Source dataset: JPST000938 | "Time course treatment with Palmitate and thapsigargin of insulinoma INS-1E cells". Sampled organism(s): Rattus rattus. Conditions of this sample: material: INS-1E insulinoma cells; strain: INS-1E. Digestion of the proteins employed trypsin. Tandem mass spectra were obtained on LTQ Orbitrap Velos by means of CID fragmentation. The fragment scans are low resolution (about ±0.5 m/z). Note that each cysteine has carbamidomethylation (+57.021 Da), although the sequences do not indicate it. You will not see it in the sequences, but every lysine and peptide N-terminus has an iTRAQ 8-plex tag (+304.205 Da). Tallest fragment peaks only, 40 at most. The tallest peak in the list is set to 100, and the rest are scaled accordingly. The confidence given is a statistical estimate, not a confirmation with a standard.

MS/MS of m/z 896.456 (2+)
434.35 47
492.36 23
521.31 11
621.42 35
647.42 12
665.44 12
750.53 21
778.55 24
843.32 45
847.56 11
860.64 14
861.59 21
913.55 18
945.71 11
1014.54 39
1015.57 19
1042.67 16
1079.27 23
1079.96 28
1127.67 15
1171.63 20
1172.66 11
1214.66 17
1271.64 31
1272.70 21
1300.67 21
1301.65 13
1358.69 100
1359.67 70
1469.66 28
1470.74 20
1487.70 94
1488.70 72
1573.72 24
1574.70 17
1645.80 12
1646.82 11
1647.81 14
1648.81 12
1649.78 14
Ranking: {"ESGSLTYEEFLGR": "secure"}
Chemical formula: C72[13C]7H122N19[15N]O27
Cleavages seen: 9 of 12
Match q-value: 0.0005
Observed mass: 1790.897 Da
Stretches of unproven order: F10-R13
Explained peaks:
434.35	b1
492.36	y4
521.31	b2
621.42	y5
647.42	b4-H2O
665.44	b4
750.53	y6 or a5
778.55	b5
861.59	b6-H2O
913.55	y7
1014.54	y8
1015.57	y8 iso1
1042.67	b7
1127.67	y9
1171.63	b8
1172.66	b8 iso1
1214.66	y10
1271.64	y11
1272.70	y11 iso1
1300.67	b9
1301.65	b9 iso1
1358.69	y12
1359.67	y12 iso1